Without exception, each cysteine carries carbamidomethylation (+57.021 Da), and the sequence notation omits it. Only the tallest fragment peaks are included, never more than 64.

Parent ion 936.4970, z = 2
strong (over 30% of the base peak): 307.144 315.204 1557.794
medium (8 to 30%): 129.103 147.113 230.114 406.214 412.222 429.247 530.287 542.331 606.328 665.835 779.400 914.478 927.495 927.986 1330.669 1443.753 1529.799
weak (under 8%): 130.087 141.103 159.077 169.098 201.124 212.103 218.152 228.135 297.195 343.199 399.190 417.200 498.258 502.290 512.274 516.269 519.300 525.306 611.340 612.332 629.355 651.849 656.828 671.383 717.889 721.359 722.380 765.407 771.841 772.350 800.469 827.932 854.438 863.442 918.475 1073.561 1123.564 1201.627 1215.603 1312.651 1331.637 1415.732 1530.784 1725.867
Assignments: y1 (147.113) | y2 (218.152) | y3 (315.204) | y4 (429.247) | y5 (542.331) | y6 (671.383) | y14 (1529.799) | y14²⁺ (765.407) | b2 (159.077) | b3 (230.114) | b4 (343.199) | b8 (800.469) | b11 (1073.561) | b12 (1201.627) | b13 (1330.669) | b13²⁺ (665.835) | b14 (1443.753) | b14²⁺ (722.380) | b15 (1557.794) | b15²⁺ (779.400) | b16²⁺ (827.932) | b17 (1725.867) | b17²⁺ (863.442) | y1-H2O (129.103) | y1-NH3 (130.087) | y2-NH3 (201.124) | y3-H2O (297.195) | b3-H2O (212.103) | b5-H2O (412.222) | b6-H2O (525.306) | b13-H2O (1312.651) | b13-H2O²⁺ (656.828) | b17-H2O²⁺ (854.438) | precursor-H2O²⁺ (927.495) | precursor-NH3²⁺ (927.986) | internal PA-CO (141.103) | internal PA (169.098) | internal LN (228.135)
Ranked matches: {"TGAISLTREGSQELNPAK": 0.99}
Modified residues: none
Elemental formula: C78H134N24O29
Mass error: +2.5 ppm
Matched intensity: 70%
Protein's organism: Homo sapiens
Precursor neutral mass: 1870.979 Da

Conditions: Sample organism: Homo sapiens. Recorded for this sample: material: colorectal tissue, microdissected cells (FFPE); clinical group: cancer. The sample was digested using trypsin. Fragmentation method: HCD.